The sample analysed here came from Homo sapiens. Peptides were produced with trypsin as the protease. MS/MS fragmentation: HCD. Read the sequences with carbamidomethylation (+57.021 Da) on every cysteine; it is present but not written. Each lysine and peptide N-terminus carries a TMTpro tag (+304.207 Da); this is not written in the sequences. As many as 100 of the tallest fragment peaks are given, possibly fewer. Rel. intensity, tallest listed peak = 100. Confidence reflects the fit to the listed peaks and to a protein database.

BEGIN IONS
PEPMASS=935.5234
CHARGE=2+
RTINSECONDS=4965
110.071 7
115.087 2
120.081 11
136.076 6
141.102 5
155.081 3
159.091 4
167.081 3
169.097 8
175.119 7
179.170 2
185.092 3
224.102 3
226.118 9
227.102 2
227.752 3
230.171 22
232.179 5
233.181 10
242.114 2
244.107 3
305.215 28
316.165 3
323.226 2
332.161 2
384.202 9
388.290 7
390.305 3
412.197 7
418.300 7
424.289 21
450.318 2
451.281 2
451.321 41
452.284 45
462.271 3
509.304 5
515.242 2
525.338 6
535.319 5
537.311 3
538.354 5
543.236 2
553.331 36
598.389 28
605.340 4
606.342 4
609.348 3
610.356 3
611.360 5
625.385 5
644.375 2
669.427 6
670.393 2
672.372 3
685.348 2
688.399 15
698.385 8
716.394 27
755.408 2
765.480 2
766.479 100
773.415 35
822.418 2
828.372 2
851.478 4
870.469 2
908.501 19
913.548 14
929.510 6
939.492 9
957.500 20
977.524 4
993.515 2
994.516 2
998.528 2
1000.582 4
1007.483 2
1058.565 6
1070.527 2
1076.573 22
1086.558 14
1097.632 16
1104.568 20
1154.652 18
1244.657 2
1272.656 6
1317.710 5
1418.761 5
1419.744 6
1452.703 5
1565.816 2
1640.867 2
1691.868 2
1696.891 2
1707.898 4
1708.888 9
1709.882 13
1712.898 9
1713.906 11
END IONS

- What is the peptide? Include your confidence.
  FTYGPSFPAFK - confident, 99%

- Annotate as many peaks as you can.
  * 120.081 = F immonium
* 136.076 = Y immonium
* 141.102 = internal PA-CO
* 155.081 = internal GP
* 167.081 = internal PS-H2O
* 169.097 = internal PA
* 185.092 = internal PS
* 224.102 = internal GPS-H2O
* 242.114 = internal GPS
* 305.215 = tag ion
* 316.165 = internal FPA
* 332.161 = internal PSF
* 424.289 = a1+
* 451.321 = y1+
* 452.284 = b1+
* 525.338 = a2+
* 535.319 = b2-H2O+
* 553.331 = b2+
* 598.389 = y2+
* 669.427 = y3+
* 688.399 = a3+
* 698.385 = b3-H2O+
* 716.394 = b3+
* 755.408 = b4-H2O+
* 766.479 = y4+
* 773.415 = b4+
* 870.469 = b5+
* 913.548 = y5+
* 929.510 = a6+
* 939.492 = b6-H2O+
* 957.500 = b6+
* 1000.582 = y6+
* 1076.573 = a7+
* 1086.558 = b7-H2O+
* 1097.632 = y7+
* 1104.568 = b7+
* 1154.652 = y8+
* 1244.657 = a9+
* 1272.656 = b9+
* 1317.710 = y9+
* 1418.761 = y10+